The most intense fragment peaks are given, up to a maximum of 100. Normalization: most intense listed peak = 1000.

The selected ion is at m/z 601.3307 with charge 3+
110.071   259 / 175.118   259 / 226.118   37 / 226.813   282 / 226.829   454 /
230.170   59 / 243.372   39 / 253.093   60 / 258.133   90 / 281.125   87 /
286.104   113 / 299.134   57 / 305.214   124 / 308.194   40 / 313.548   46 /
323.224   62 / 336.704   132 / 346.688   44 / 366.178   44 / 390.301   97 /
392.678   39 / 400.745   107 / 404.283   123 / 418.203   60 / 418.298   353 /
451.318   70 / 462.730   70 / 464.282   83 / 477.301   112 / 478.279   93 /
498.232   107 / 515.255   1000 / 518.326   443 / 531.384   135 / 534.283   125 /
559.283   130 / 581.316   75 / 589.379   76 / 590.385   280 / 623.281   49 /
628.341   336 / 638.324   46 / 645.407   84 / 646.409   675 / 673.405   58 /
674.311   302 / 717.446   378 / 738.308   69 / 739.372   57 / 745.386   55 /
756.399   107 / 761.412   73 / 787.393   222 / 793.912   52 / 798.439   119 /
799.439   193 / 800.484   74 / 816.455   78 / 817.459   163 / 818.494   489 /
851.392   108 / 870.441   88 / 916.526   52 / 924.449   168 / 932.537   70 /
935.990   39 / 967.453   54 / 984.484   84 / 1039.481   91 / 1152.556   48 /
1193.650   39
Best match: (+304.21)-ILDATNNQLPQDR
Probability: 50%
Other contenders: (+304.21)-IIDATNNQLPQDR [50%]
Fragment annotation (best match):
175.12,y1
226.12,int PQ
258.13,y4(2+)
305.21,cleaved tag
390.30,a1
418.20,y3
418.30,b1
498.23,y4-17
515.26,y4
531.38,b2
628.34,y5
646.41,b3
717.45,b4
739.37,y6-17
756.40,y6
800.48,b5-18
818.49,b5
870.44,y7
932.54,b6
967.45,y8-17
984.48,y8

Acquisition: Protease: trypsin. The mass spectrometer was Orbitrap Fusion Lumos.